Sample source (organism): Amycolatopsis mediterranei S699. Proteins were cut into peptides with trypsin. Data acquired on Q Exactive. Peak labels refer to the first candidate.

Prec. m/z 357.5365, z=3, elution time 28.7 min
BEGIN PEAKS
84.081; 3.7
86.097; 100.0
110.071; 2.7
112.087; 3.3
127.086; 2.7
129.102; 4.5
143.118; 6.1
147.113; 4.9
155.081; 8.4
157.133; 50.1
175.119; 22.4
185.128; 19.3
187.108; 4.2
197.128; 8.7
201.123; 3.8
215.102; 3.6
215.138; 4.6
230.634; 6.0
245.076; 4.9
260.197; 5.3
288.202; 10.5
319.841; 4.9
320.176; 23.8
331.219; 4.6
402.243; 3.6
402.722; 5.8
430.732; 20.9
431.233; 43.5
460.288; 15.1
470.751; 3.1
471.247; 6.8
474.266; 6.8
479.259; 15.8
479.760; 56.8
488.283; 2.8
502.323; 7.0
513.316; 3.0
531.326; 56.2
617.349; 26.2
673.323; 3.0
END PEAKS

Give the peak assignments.
immonium L/I at 86.10; immonium R-NH3 at 112.09; y1 at 175.12; y3²⁺ at 230.63; y8³⁺ at 319.84; y2 at 331.22; y7²⁺ at 430.73; y8²⁺ at 479.26; y5-NH3 at 673.32

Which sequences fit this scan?
IPGLTEERR (99%)